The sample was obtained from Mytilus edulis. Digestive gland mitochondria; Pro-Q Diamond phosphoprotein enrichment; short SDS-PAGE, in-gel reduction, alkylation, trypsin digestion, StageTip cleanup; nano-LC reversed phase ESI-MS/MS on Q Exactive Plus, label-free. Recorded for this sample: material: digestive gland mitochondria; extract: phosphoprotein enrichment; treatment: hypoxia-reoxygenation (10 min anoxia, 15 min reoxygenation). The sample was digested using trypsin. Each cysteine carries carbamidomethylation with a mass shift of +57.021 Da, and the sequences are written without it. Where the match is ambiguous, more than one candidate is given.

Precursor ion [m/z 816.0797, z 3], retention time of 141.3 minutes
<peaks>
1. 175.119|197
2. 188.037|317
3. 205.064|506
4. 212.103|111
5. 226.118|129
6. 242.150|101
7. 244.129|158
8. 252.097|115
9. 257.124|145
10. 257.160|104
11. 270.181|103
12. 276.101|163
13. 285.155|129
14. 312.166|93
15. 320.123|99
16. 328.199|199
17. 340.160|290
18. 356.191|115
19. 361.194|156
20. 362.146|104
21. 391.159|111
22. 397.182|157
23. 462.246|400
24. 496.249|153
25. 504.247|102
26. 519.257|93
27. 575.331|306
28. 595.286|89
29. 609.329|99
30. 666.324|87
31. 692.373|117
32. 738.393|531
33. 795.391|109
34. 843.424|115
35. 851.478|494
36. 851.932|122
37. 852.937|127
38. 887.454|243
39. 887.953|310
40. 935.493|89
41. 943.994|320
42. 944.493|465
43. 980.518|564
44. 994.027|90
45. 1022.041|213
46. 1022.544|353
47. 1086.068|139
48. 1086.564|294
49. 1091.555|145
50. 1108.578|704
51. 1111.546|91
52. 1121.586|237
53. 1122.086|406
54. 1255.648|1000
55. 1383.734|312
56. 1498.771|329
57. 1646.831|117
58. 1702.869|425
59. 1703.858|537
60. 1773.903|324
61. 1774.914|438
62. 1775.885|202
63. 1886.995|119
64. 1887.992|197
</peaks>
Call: GM[Oxidation]AGAGVLAGFDKFQELYITWR
Chance of being right: 0.99
Formula: C113H168N28O31S
Calculated monoisotopic mass: 2445.2151 Da
Explained intensity: 84%
Taxon: Mytilus edulis
Neutral mass: 2445.217 Da
Peak annotations:
  175.12 y1
  205.06 b2
  212.10 b3-CH4SO
  242.15 internal LAG
  244.13 internal DK
  257.12 internal AGAG
  270.18 internal GVL
  276.10 b3
  285.16 internal GAGV
  320.12 internal GFD
  340.16 b5-CH4SO
  361.19 y2
  391.16 internal AGFD
  397.18 b6-CH4SO
  462.25 y3
  496.25 b7-CH4SO
  519.26 internal DKFQ
  575.33 y4
  692.37 y10²⁺
  738.39 y5
  843.42 y13-NH3²⁺
  851.48 y6
  851.93 y13²⁺
  887.45 y14²⁺
  887.95 y14²⁺ 13C
  943.99 y15²⁺
  944.49 y15²⁺ 13C
  980.52 y7
  1022.04 y17²⁺
  1022.54 y17²⁺ 13C
  1086.07 y19²⁺
  1086.56 y19²⁺ 13C
  1091.56 y8-NH3
  1108.58 y8
  1121.59 y20²⁺
  1122.09 y20²⁺ 13C
  1255.65 y9
  1383.73 y10
  1498.77 y11
  1702.87 y13
  1703.86 y13 13C
  1773.90 y14
  1774.91 y14 13C
  1887.00 y15
  1887.99 y15 13C